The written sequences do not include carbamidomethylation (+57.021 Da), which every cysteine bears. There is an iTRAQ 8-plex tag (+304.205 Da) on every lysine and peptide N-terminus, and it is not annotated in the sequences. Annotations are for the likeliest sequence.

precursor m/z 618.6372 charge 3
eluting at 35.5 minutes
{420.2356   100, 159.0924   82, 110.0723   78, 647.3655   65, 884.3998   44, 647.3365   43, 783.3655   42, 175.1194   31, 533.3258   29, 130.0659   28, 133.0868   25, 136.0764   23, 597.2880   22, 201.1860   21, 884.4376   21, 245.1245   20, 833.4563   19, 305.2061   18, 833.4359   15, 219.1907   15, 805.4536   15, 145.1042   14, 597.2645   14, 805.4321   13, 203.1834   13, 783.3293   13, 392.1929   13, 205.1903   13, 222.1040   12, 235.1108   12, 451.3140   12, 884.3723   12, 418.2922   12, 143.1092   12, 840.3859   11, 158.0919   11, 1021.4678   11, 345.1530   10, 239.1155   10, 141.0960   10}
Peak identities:
mz,ion
420.2356,b1+
159.0924,imm W
110.0723,imm H
647.3655,b3+
884.3998,y7+
783.3655,y6+
175.1194,y1+
533.3258,b2+
597.2880,y5+
245.1245,y2-NH3+
833.4359,b4+
805.4536,a4+
392.1929,y3-NH3+
840.3859,b11++
158.0919,y1-NH3+
1021.4678,y8+
345.1530,int. TWG
239.1155,int. HT
Sequence: DLNWHTWGMFSR, 0.99
Formula: C78[13C]7H120N23[15N]O21S
Calculated mass: 1852.8986 Da
Matched intensity: 62%
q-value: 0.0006
From protein: P-type domain-containing protein (MGAM, A0ABI7Z024)
Protein positions: 1110-1121
Species: Felis catus
Observed mass: 1852.890 Da
Stretches of unproven order: G8-S11

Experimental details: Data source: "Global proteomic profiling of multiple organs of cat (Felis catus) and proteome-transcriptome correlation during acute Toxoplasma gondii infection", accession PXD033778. The specimen is from Felis catus. Sample details: time: 7 days post-infection. Proteins were subjected to digestion with trypsin. Data were collected on TripleTOF 5600.